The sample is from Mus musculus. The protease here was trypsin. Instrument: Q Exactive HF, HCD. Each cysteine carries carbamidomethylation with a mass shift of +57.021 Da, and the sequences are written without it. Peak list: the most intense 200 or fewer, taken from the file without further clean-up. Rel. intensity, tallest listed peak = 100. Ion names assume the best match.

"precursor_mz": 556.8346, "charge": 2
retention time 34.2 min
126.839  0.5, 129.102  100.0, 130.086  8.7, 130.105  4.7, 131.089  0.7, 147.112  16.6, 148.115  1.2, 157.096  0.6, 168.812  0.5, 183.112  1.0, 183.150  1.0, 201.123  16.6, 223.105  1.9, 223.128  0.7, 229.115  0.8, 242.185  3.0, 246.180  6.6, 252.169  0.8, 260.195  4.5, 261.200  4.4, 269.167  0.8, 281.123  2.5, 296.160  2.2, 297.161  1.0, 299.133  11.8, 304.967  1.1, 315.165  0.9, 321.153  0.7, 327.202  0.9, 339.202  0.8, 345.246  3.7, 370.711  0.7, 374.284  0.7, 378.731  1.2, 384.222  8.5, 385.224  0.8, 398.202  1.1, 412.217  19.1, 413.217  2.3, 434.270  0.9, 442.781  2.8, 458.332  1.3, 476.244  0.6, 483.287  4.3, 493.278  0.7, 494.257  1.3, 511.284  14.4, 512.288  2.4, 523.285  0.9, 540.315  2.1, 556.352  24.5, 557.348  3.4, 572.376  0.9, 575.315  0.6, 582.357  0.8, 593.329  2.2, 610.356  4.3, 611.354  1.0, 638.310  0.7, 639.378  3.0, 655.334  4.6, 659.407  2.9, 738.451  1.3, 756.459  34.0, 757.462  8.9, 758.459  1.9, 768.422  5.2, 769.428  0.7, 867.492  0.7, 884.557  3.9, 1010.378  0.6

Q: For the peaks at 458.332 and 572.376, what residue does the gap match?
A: Gap of 114.044 observed, consistent with residue mass 114.043 for asparagine (N).

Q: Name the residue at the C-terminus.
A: K = lysine.

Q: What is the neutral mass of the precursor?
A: Subtract 1.00728 from the m/z and multiply the result by 2: 1111.655 Da.

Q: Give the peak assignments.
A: y1+ +K 147.112, y2+ +V 246.180, y3+ +V 345.246, y4+ +I 458.332, y5+ +N 572.376, y6+ +S 659.407, y7+ +P 756.459, y7++ 378.731, y8+ +K 884.557, y8++ 442.781, b2+ +DL 229.115, b6+ 655.334, b7+ +I 768.422, b8+ +V 867.492, y1-H2O+ 129.102, y1-NH3+ 130.086, y7-H2O+ 738.451, y8-NH3++ 434.270, b3-H2O+ 339.202, b5-H2O+ 523.285, b6-NH3+ 638.310, a2+ 201.123, internal-PSN-H2O 281.123, internal-PSN 299.133, internal-SNI 315.165, internal-NIV 327.202, internal-PSNI 412.217, internal-PSNIV 511.284, internal-PSNIVV 610.356, y1-H2O+ isotope 130.105, y1-NH3+ isotope 131.089, y1+ isotope 148.115, internal-PSNI isotope 413.217, internal-PSNIV isotope 512.288, internal-PSNIVV isotope 611.354, y7+ isotope 757.462, y7+ 2nd isotope 758.459, b7+ isotope 769.428

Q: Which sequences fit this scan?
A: DLKPSNIVVK, probability 0.99

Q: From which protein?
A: Mitogen-activated protein kinase 8 (Mapk8, Q91Y86), residues 151 to 160; it is shared, with other genes numbering 2.

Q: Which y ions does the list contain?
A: y1, y2, y3, y4, y5, y6, y7 and y8.

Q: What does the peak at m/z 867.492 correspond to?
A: Identity of m/z 867.492: b8+ - the first 8 residues (DLKPSNIV), charge 1+.